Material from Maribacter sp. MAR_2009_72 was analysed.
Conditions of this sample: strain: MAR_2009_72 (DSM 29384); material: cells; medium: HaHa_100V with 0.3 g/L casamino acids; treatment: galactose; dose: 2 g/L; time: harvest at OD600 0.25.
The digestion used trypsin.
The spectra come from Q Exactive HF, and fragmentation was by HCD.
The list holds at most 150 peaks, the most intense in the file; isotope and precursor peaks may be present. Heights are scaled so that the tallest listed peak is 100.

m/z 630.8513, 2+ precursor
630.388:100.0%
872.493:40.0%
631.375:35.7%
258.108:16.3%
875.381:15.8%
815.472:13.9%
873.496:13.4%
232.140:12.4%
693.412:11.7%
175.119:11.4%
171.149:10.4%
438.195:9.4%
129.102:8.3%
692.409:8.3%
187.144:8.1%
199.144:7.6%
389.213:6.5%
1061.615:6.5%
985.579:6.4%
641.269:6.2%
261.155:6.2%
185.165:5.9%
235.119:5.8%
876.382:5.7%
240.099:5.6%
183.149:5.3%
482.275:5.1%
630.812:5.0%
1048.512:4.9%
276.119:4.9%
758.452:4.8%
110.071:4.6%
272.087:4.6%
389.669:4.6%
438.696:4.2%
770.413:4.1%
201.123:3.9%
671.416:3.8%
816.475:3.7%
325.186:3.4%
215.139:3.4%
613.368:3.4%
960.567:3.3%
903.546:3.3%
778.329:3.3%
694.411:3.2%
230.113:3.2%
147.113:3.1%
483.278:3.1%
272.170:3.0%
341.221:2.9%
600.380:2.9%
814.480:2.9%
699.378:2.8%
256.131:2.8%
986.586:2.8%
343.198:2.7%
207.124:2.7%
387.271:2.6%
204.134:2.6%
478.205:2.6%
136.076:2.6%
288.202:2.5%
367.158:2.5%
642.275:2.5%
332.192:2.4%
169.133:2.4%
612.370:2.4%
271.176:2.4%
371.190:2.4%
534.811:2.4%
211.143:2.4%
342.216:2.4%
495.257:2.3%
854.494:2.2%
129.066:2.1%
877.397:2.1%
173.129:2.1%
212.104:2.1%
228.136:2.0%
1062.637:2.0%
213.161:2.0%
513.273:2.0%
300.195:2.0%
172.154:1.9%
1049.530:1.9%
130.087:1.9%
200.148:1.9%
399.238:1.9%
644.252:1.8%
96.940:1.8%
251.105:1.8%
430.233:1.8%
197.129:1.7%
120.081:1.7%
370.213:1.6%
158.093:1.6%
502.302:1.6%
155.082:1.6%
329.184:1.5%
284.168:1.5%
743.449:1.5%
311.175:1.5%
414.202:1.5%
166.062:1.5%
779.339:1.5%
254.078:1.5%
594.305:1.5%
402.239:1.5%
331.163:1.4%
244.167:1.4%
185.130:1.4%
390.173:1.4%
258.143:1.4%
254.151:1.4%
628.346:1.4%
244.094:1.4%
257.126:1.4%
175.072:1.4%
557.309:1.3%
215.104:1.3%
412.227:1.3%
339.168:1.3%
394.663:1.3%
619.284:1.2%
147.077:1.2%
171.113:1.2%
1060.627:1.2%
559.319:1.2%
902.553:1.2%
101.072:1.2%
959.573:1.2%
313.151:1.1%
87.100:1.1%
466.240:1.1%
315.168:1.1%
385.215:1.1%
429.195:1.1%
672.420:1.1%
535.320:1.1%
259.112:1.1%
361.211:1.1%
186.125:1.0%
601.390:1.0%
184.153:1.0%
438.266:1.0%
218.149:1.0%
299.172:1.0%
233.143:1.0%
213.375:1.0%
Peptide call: SSTLGGSANVVIR 99%
Mods: none
Chemical formula: C52H93N17O19
Theoretical neutral mass: 1259.6834 Da
Mass error: +3.7 ppm
Matched intensity: 23%
Cleavages seen: 10 of 12
Precursor neutral mass: 1259.688 Da
Order not shown by the fragments: N9-V10
Fragment assignments: 147.077 -> a2+, 158.093 -> y1-NH3+, 175.072 -> b2+, 175.119 -> y1+, 228.136 -> LGG internal, 258.108 -> b3-H2O+, 259.112 -> b3-H2O+ isotope, 271.176 -> y2-NH3+, 276.119 -> b3+, 288.202 -> y2+, 315.168 -> LGGS internal, 329.184 -> TLGG internal, 371.190 -> b4-H2O+, 387.271 -> y3+, 399.238 -> y8-H2O++, 534.811 -> y11-H2O++, 600.380 -> y5+, 671.416 -> y6+, 672.420 -> y6+ isotope, 758.452 -> y7+, 815.472 -> y8+, 816.475 -> y8+ isotope, 872.493 -> y9+, 873.496 -> y9+ isotope, 985.579 -> y10+, 986.586 -> y10+ isotope